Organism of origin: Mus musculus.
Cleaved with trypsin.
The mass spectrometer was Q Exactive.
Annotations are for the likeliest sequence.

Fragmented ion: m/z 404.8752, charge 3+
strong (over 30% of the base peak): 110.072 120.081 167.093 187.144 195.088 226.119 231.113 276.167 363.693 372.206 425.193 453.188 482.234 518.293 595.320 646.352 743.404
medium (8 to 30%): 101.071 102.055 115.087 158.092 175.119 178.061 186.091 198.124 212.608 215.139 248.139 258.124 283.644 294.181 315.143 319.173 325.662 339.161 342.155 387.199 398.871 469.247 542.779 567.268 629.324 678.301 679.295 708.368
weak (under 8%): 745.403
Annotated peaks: 175.119: y(1) +R, 276.167: y(2) +T, 518.293: y(4) +IE, 646.352: y(5) +Q, 743.404: y(6) +P, 372.206: y(6) 2+, 469.247: y(8) 2+ +GH, 542.779: y(9) 2+ +F, 567.268: b(5), 158.092: y(1)-NH3, 387.199: y(3)-H2O, 629.324: y(5)-NH3, 363.693: y(6)-NH3 2+, 258.124: b(2)-H2O, 315.143: b(3)-H2O, 453.188: b(4)-NH3, 678.301: b(6)-NH3, 339.161: b(6)-H2O 2+, 101.071: a(1), 248.139: a(2), 398.871: precursor-H2O 3+, 167.093: int GH-CO, 195.088: int GH, 198.124: int PQ-CO, 226.119: int PQ, 342.155: int FGH, 102.055: imm(E), 110.072: imm(H), 120.081: imm(F)
Ranking:
1) QFGHPQIETR (99%)
Mods: none
Share of listed intensity explained: 69%
Bonds covered: 7 of 9
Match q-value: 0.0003
Protein: Spectrin beta chain, erythrocytic (Sptb, P15508)
Location: 700-709
Observed mass: 1211.604 Da
Order taken from the database: G3-H4, I7-E8